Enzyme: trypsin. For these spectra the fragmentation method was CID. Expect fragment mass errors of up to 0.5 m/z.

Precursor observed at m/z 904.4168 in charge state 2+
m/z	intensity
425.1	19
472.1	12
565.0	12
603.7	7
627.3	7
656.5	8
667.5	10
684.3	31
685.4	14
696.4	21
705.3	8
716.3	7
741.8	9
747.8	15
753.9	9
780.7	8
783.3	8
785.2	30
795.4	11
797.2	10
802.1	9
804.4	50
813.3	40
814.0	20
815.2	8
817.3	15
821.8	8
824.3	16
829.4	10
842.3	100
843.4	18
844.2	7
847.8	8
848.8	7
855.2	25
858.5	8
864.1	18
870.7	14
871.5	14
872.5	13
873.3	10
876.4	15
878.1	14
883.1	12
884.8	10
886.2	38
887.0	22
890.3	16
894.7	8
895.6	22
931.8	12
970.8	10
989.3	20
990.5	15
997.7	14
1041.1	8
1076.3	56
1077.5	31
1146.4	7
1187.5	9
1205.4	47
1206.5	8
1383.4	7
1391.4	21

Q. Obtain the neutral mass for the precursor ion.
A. Taking the proton mass 1.00728 off the m/z and then multiplying by 2 gives 1806.819 Da.

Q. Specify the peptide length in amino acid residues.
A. A total of 17 residues.

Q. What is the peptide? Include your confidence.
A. LSLCGEESFGTGSDHIR (confidence 99%)

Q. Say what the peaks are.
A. y(3) at 425.1 | y(11)^2 at 603.7 | y(5) at 627.3 | y(6) at 684.3 | y(6) isotope at 685.4 | y(13)^2 at 696.4 | y(14)^2 at 747.8 | y(7) at 785.2 | y(15)^2 at 804.4 | y(8) at 842.3 | y(8) isotope at 843.4 | y(16)^2 at 847.8 | y(9) at 989.3 | y(9) isotope at 990.5 | y(10) at 1076.3 | y(10) isotope at 1077.5 | y(11) at 1205.4 | y(11) isotope at 1206.5 | b(14) at 1383.4 | y(13) at 1391.4

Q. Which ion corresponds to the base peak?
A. m/z 842.3 corresponds to y(8), i.e. the last 8 residues (GTGSDHIR), charge 1+.